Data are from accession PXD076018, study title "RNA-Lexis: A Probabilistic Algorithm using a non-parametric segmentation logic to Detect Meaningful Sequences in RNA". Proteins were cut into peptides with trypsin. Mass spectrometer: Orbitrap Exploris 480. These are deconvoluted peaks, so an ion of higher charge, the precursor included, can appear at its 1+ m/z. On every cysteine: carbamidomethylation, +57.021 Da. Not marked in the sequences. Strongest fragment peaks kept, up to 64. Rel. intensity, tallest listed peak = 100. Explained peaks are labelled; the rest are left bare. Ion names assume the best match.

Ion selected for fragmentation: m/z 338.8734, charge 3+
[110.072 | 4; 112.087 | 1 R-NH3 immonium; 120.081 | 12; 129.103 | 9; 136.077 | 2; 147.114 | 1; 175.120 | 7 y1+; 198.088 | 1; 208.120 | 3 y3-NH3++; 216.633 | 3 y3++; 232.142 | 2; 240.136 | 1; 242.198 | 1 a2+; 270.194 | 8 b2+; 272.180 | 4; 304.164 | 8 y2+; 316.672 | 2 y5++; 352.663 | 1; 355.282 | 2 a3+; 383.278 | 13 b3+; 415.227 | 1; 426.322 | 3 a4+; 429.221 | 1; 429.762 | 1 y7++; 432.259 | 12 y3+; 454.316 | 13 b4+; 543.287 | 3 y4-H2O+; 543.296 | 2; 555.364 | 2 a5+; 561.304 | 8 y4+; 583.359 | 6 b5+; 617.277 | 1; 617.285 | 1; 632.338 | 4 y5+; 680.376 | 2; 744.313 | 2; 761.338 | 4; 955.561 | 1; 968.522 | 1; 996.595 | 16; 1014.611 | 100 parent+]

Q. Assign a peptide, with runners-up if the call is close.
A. RLLAEKER - confident

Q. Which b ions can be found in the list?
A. b2, b3, b4 and b5.

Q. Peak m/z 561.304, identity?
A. The peak at m/z 561.304 is assigned to y4+, which represents the last 4 residues (EKER), charge 1+.

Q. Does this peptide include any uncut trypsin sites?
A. Missed cleavage count: 2; located after R1 and K6.